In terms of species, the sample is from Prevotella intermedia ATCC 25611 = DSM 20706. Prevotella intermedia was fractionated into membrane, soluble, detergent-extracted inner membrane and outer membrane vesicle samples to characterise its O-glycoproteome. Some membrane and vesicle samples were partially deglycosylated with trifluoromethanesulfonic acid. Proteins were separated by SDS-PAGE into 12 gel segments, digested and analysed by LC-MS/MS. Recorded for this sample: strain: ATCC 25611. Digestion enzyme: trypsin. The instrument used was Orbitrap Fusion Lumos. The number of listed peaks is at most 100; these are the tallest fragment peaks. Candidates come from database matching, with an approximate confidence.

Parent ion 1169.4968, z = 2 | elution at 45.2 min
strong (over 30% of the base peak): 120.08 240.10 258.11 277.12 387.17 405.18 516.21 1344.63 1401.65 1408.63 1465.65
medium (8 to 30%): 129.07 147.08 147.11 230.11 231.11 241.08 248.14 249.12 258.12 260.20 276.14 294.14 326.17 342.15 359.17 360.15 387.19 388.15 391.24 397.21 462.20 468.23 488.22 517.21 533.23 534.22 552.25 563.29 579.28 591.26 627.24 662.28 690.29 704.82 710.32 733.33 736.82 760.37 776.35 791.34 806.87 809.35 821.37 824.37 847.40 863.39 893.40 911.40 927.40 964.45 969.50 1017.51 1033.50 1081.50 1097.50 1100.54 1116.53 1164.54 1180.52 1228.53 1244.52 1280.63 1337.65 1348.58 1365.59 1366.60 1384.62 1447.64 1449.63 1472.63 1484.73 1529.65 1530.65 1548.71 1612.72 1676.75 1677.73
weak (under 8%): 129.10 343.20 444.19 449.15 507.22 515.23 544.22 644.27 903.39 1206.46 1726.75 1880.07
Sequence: EQFEQFGPMM[+31.9898]GLSNM[+15.9949]GDMIK
Estimated confidence: 80%
Close rivals: EQFEQFGPM[+31.9898]MGLSNM[+15.9949]GDMIK 10%
The doubt is over which residue is modified.
Neutral mass: 2336.979 Da
Peak annotations for the first candidate: 120.08 -> imm. F, 129.10 -> y1-H2O, 147.11 -> y1, 230.11 -> a2, 240.10 -> b2-H2O, 241.08 -> b2-NH3, 258.11 -> b2, 260.20 -> y2, 387.17 -> b3-H2O, 388.15 -> b3-NH3, 391.24 -> y3, 405.18 -> b3, 449.15 -> internal-GPMM[+31.9898], 462.20 -> internal-EQFG, 516.21 -> b4-H2O, 533.23 -> internal-QFEQ, 534.22 -> b4, 552.25 -> internal-FEQF, 563.29 -> y5, 644.27 -> b5-H2O, 662.28 -> b5, 704.82 -> y13-CH4SO(2+), 710.32 -> y6, 736.82 -> y13(2+), 760.37 -> y7-CH4SO, 791.34 -> b6-H2O, 809.35 -> b6, 824.37 -> y7, 847.40 -> y8-CH4SO, 911.40 -> y8, 1017.51 -> y10-CH4SO, 1081.50 -> y10, 1244.52 -> y11, 1408.63 -> y13-CH4SO, 1465.65 -> y14-CH4SO, 1472.63 -> y13, 1529.65 -> y14, 1530.65 -> y14 isotope, 1612.72 -> y15-CH4SO